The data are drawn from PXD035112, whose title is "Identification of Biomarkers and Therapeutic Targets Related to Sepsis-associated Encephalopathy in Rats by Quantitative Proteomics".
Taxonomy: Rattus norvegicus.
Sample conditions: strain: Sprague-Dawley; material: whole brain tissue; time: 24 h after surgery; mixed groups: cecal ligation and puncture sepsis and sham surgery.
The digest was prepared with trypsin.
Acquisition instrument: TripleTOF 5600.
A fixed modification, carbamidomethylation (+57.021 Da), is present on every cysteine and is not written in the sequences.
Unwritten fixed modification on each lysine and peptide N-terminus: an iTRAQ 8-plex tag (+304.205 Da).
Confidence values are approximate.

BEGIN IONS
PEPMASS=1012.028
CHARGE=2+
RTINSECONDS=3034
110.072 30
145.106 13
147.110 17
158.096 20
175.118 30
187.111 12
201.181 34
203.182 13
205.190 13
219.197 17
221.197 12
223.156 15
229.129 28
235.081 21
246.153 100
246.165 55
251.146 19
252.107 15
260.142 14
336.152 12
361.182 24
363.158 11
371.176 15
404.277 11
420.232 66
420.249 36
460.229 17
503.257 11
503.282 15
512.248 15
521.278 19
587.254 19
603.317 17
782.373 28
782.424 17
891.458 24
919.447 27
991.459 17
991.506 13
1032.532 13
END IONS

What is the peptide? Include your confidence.
DTFNHLTTWLEDAR, 99%

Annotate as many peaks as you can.
110.072 (H immonium), 158.096 (y1-NH3), 175.118 (y1), 229.129 (y2-NH3), 246.153 (y2), 251.146 (internal HL), 252.107 (internal NH), 361.182 (y3), 420.232 (b1), 503.282 (b2-H2O), 521.278 (b2), 603.317 (y5), 891.458 (a5), 919.447 (b5), 991.459 (y8), 1032.532 (b6)

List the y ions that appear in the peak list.
y1, y2, y3, y5 and y8.